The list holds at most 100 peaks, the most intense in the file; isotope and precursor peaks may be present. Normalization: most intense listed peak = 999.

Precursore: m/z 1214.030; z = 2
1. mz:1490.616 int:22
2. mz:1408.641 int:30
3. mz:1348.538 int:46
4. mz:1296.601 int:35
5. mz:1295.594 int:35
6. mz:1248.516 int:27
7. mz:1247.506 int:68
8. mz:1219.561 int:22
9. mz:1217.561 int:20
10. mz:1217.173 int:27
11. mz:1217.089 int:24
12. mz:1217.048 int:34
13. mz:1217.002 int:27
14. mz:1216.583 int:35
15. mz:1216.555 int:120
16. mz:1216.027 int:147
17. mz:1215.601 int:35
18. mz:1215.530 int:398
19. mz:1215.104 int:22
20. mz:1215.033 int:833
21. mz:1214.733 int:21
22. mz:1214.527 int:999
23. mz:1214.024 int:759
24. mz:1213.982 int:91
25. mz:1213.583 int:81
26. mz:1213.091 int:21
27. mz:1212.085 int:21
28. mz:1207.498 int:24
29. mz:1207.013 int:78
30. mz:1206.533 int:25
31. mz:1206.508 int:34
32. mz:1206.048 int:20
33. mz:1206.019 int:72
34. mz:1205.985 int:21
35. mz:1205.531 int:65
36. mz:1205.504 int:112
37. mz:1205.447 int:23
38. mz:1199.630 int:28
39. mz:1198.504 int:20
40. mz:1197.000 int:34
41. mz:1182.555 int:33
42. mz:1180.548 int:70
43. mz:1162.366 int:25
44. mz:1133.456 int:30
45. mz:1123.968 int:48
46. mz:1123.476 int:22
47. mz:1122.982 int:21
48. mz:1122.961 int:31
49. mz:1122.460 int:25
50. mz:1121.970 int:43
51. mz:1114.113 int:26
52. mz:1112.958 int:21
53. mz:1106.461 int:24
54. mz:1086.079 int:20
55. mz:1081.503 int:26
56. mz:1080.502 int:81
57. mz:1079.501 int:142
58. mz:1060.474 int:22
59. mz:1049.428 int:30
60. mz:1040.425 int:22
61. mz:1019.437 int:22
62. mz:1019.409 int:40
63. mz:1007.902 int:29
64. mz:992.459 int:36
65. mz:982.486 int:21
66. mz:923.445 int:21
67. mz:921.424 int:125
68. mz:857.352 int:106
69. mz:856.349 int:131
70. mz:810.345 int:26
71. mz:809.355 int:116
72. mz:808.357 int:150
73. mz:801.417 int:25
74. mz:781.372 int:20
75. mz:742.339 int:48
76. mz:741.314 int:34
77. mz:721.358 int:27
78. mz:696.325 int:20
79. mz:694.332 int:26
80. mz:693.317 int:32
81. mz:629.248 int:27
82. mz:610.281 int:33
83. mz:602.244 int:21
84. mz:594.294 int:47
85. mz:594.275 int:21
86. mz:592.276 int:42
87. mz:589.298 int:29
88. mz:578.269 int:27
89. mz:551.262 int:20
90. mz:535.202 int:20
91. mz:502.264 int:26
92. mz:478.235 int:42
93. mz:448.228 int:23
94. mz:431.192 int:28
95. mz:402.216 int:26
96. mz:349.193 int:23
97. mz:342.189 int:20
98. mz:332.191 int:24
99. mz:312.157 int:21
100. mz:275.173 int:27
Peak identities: b(3) at 332.191; y(3) at 349.193; y(4) at 478.235; b(5) at 578.269; y(5) at 592.276; y(6) at 693.317; b(6) at 741.314; y(7) at 808.357; y(7) isotope at 809.355; b(7) at 856.349; b(7) isotope at 857.352; y(8) at 921.424; b(8) at 1019.409; y(10) at 1079.501; y(10) isotope at 1080.502; y(10) 2nd isotope at 1081.503; y(19)-H2O 2+ at 1112.958; y(19) 2+ at 1121.970; b(9) at 1133.456; y(11) at 1180.548; prec-NH3 2+ at 1205.504; prec 2+ at 1214.024; prec 2+ isotope at 1214.527; prec 2+ 2nd isotope at 1215.033; prec 2+ 3rd isotope at 1215.530; b(10) at 1247.506; b(10) isotope at 1248.516; b(11) at 1348.538; y(13) at 1408.641
Best candidate: LAFDMYDYNNTGTIDTNEMAK
Probability: 0.99
Runners-up: -
Monoisotopic mass: 2426.0406 Da; Matched intensity: 66%; Precursor neutral mass: 2426.045 Da; Cleavage: one end was not made by the enzyme; Order taken from the database: L1-A2, D4-M5, G12-T13, M19-K21

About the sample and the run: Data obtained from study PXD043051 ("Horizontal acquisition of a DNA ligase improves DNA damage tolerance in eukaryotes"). The specimen is from Adineta vaga. The sample: material: whole animal soluble protein extract. Protease for the digest: trypsin. Measured on timsTOF Pro.